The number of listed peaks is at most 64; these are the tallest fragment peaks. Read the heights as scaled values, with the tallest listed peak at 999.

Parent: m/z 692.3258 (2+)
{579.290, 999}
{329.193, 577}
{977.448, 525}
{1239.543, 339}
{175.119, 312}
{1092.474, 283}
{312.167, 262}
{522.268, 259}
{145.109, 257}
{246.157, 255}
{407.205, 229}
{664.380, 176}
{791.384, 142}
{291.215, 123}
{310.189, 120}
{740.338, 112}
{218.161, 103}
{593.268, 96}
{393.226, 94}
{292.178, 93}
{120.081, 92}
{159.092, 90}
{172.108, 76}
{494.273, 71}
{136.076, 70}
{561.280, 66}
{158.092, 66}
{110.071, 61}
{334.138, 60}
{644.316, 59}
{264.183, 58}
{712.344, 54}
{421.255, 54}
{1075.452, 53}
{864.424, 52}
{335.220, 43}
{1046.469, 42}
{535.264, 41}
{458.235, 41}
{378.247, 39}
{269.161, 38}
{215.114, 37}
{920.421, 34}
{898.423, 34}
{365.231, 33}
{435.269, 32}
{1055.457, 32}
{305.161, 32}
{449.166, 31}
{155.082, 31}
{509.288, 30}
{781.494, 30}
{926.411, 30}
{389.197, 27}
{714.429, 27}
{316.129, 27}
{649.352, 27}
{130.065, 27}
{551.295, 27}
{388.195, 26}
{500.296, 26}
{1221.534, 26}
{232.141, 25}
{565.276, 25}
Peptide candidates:
- [iTRAQ4plex]-FN[Deamidated]GEFWEPGR (firm)
Modifications: an iTRAQ 4-plex tag on the N-terminus and deamidation on N2
Explained intensity: 52%
Bonds covered: 9 of 9
Source protein: CD109 antigen (Cd109, Q8R422)
Location: 1025-1034
Taxon: Mus musculus
Neutral mass: 1382.637 Da
Order taken from the database: none
Annotated peaks:
120.081	immonium F
145.109	tag ion
155.082	int. PG
158.092	y_1-NH3
159.092	immonium W
175.119	y_1
215.114	y_2-NH3
232.141	y_2
264.183	a_1
292.178	b_1
312.167	y_3-NH3
316.129	int. WE
329.193	y_3
334.138	int. GEF
389.197	b_2-H2O
407.205	b_2
449.166	int. N[Deamidated]GEF
458.235	y_4
565.276	a_4
593.268	b_4
644.316	y_5
712.344	a_5
740.338	b_5
791.384	y_6
898.423	a_6
920.421	y_7
926.411	b_6
977.448	y_8
1055.457	b_7
1075.452	y_9-NH3
1092.474	y_9

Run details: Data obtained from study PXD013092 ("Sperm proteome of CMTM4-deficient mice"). Species: Mus musculus. Experimental condition: material: sperm; itraq mix: Cmtm4 knockout and wild type. Proteins were proteolysed with trypsin. Spectrometer: Q Exactive.